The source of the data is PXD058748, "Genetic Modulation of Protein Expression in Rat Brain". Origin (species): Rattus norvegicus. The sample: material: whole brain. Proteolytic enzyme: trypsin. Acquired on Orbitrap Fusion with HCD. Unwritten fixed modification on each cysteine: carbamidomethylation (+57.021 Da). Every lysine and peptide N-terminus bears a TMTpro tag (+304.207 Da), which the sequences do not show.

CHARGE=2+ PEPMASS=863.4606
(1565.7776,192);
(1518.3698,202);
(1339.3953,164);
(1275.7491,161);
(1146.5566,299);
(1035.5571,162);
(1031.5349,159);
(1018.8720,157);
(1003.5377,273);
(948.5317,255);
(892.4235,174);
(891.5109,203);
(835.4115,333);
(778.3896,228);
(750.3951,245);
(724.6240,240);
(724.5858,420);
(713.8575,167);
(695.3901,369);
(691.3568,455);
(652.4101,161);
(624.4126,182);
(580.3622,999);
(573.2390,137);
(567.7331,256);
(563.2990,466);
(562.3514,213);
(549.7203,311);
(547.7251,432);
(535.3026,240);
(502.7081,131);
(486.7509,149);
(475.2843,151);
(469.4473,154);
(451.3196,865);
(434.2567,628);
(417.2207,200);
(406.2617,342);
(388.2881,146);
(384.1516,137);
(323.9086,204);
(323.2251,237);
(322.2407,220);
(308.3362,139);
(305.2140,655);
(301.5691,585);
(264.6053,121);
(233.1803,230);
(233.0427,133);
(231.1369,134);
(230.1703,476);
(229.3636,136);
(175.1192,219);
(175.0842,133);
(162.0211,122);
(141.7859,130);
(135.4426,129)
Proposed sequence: EEQSGPVDEK 0.99
Mods: only the fixed ones
Molecular formula: C61[13C]14H122N14[15N]4O27
Mass error: -0.7 ppm
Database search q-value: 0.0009
Source protein: Vacuolar protein sorting 4 homolog B (Vps4b, A0ABK0L781)
Protein positions: 106-115
Measured neutral mass: 1724.907 Da
Peak identities:
* 305.2140 = cleaved tag
* 406.2617 = a1
* 434.2567 = b1
* 451.3196 = y1
* 535.3026 = a2
* 562.3514 = y2-H2O
* 563.2990 = b2
* 580.3622 = y2
* 691.3568 = b3
* 695.3901 = y3
* 750.3951 = a4
* 778.3896 = b4
* 835.4115 = b5
* 891.5109 = y5
* 948.5317 = y6
* 1003.5377 = a7
* 1031.5349 = b7
* 1035.5571 = y7
* 1146.5566 = b8